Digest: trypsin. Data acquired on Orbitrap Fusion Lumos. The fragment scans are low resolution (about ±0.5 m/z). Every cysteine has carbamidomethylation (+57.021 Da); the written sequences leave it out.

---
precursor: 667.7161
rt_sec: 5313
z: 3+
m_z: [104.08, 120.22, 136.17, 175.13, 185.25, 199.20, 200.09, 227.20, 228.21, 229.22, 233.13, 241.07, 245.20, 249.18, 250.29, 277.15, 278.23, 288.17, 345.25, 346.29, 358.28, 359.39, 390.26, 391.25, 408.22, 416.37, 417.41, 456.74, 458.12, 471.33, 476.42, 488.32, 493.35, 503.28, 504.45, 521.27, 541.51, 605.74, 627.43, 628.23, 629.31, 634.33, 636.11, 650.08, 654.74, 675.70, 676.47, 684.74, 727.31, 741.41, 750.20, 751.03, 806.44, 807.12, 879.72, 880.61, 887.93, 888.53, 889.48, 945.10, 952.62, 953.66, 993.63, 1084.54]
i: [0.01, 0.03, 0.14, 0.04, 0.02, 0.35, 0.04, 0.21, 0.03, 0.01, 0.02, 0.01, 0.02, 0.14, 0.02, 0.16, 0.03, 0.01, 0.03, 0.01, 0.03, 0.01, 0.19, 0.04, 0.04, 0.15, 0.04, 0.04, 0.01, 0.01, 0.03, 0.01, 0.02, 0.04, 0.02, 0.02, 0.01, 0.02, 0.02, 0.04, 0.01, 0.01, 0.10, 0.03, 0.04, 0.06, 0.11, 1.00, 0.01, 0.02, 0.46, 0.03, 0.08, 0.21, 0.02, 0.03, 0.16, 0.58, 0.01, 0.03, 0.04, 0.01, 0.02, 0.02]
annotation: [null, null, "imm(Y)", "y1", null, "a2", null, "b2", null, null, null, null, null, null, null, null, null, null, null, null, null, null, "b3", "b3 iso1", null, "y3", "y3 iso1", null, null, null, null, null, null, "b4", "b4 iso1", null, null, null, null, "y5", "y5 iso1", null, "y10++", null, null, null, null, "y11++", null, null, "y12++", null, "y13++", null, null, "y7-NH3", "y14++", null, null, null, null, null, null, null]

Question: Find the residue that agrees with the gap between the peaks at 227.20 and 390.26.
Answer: That is a gap of 163.06, so it matches tyrosine (Y) (residue mass 163.06).

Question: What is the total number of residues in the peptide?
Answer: It contains 16 residues.

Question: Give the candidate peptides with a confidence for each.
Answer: LIYLMPPYIIRPDQLR [99%]

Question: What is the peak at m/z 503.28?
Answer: The annotation at m/z 503.28 is b4, which stands for the first 4 residues (LIYL), charge 1+.

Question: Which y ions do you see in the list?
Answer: y1, y3, y5, y10, y11, y12, y13 and y14.

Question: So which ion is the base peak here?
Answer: The annotation at m/z 684.74 is y11++, which stands for the last 11 residues (PPYIIRPDQLR), charge 2+.